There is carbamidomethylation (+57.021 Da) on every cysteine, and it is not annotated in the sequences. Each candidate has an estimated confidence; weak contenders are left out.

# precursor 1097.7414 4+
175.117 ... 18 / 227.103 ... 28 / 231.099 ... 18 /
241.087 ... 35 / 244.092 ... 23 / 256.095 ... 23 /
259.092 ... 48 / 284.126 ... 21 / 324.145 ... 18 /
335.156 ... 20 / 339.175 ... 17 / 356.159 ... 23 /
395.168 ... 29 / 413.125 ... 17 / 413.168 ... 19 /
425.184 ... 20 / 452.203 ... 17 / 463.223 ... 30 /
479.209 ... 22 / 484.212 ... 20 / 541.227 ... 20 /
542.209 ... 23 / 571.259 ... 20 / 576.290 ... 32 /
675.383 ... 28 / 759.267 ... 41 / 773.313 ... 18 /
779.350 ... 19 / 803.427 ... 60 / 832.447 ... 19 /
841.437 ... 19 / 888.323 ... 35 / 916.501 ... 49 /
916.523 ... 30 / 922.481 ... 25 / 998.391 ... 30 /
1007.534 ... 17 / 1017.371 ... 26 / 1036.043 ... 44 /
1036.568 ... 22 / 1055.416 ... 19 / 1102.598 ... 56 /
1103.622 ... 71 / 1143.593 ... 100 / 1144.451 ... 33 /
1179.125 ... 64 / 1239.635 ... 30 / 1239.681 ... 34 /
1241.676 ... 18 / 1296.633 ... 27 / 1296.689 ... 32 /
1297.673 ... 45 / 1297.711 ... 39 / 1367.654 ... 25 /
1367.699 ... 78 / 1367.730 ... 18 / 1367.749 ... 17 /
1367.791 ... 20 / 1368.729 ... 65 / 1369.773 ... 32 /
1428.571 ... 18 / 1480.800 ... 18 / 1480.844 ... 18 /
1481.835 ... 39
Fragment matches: 175.117 y1; 284.126 int EGP; 335.156 y2; 413.168 int EGPE; 463.223 int GLYE; 484.212 int PEEQ; 576.290 y4; 759.267 b7; 803.427 y6; 832.447 y14-NH3 2+; 888.323 b8; 916.501 y7; 922.481 y15 2+; 1007.534 y17 2+; 1036.043 y18 2+; 1102.598 y8; 1143.593 y20 2+; 1144.451 b10; 1179.125 y21 2+; 1239.635 y9; 1296.689 y10; 1367.699 y11; 1480.800 y12
Best hit: ADCEGPEEQQGAEEEEDGAASQGGLYEAIAGHWIQVLQCR
Est. probability: 90%
Close rivals: none
Chemical formula: C182H275N53O70S2; Monoisotopic mass: 4386.9030 Da; Precursor mass error: +7.6 ppm; Precursor neutral mass: 4386.936 Da

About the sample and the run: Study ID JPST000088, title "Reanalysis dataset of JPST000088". Sample species: Homo sapiens. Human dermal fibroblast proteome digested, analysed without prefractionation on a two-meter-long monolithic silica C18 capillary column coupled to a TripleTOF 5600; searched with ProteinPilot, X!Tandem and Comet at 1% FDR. Proteolytic enzyme: trypsin. Tandem mass spectra were obtained on TripleTOF 5600.